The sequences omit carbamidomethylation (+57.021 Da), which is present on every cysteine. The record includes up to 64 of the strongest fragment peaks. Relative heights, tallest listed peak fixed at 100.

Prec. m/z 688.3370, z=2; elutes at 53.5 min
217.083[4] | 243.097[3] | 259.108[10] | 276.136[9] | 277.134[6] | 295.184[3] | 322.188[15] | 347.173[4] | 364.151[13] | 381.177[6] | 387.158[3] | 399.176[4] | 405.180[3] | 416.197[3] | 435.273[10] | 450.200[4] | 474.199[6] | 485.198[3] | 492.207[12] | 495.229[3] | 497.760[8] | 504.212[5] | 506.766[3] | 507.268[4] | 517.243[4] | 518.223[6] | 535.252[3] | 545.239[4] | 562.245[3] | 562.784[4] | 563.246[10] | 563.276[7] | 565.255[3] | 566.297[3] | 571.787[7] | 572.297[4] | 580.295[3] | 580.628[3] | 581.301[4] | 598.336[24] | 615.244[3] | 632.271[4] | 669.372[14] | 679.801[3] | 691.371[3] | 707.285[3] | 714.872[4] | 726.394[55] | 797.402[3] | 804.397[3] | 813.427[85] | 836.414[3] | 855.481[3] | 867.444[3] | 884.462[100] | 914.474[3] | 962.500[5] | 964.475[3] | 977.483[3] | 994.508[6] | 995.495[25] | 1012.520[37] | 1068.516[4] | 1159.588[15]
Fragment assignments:
- 322.188: y2
- 435.273: y3
- 598.336: y4
- 669.372: y5
- 726.394: y6
- 813.427: y7
- 884.462: y8
- 1012.520: y9
- 506.766: y9²⁺
- 1159.588: y10
- 580.295: y10²⁺
- 217.083: b2
- 364.151: b3
- 492.207: b4
- 563.246: b5
- 581.301: y4-NH3
- 867.444: y8-NH3
- 994.508: y9-H2O
- 995.495: y9-NH3
- 497.760: y9-H2O²⁺
- 571.787: y10-NH3²⁺
- 474.199: b4-H2O
- 545.239: b5-H2O
- 632.271: b6-H2O
- 535.252: a5
- 276.136: int FQ
- 347.173: int FQA
- 405.180: int EFQ
- 507.268: y9²⁺+i
Suggested sequence: SEFQASGAYIFR
Confidence in the match: 0.99
Formula: C63H90N16O19
Theoretical neutral mass: 1374.6568 Da
Precursor error: +1.9 ppm
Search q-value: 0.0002
Measured neutral mass: 1374.659 Da
Residues whose order the peaks leave open: S1-E2, F11-R12

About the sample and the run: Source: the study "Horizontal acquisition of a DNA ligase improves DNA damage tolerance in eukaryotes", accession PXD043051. The specimen is from Adineta vaga. Protein cleavage by trypsin. Source instrument: timsTOF Pro.